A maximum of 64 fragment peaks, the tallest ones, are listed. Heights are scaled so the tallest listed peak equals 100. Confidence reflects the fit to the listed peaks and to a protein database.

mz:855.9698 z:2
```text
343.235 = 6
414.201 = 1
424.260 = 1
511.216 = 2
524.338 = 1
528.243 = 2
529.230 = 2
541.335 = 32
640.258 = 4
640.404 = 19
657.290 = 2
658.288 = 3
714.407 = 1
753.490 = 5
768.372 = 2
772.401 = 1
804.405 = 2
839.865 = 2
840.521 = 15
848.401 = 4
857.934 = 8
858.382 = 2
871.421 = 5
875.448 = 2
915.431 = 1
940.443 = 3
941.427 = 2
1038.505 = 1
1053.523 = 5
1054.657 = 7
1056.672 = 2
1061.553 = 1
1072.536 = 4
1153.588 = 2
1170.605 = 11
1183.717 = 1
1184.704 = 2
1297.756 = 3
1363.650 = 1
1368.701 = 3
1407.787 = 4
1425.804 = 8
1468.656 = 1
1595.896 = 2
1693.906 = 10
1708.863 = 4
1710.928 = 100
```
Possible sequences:
1) DGLQNEK[hydroxyisobutyryl]SIVPTPVK 90%
Chemical formula: C75H127N19O26; Monoisotopic mass: 1709.9200 Da; Bond coverage: 10 of 14; Protein: Hydroxymethylglutaryl-CoA lyase, mitochondrial (Hmgcl, P38060); Taxon: Mus musculus; Neutral mass: 1709.925 Da
Fragment matches:
```text
343.235 = 6 [y3+]
414.201 = 1 [b4+]
424.260 = 1 [none]
511.216 = 2 [b5-NH3+]
524.338 = 1 [none]
528.243 = 2 [b5+]
529.230 = 2 [none]
541.335 = 32 [y5+]
640.258 = 4 [b6-NH3+]
640.404 = 19 [y6+]
657.290 = 2 [b6+]
658.288 = 3 [none]
714.407 = 1 [none]
753.490 = 5 [y7+]
768.372 = 2 [none]
772.401 = 1 [none]
804.405 = 2 [none]
839.865 = 2 [none]
840.521 = 15 [y8+]
848.401 = 4 [none]
857.934 = 8 [none]
858.382 = 2 [none]
871.421 = 5 [b7+]
875.448 = 2 [none]
915.431 = 1 [none]
940.443 = 3 [b8-H2O+]
941.427 = 2 [b8-NH3+]
1038.505 = 1 [none]
1053.523 = 5 [b9-H2O+]
1054.657 = 7 [y9+]
1056.672 = 2 [none]
1061.553 = 1 [none]
1072.536 = 4 [none]
1153.588 = 2 [b10-NH3+]
1170.605 = 11 [b10+]
1183.717 = 1 [none]
1184.704 = 2 [none]
1297.756 = 3 [y11+]
1363.650 = 1 [none]
1368.701 = 3 [b12+]
1407.787 = 4 [y12-H2O+]
1425.804 = 8 [y12+]
1468.656 = 1 [none]
1595.896 = 2 [y14+]
1693.906 = 10 [none]
1708.863 = 4 [none]
1710.928 = 100 [p+]
```

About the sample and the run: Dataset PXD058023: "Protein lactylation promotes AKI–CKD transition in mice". This sample is of Mus musculus origin. Sample conditions: material: kidney. The peptides result from digestion with trypsin. Spectrometer: timsTOF Pro. These are deconvoluted peaks, so an ion of higher charge, the precursor included, can appear at its 1+ m/z.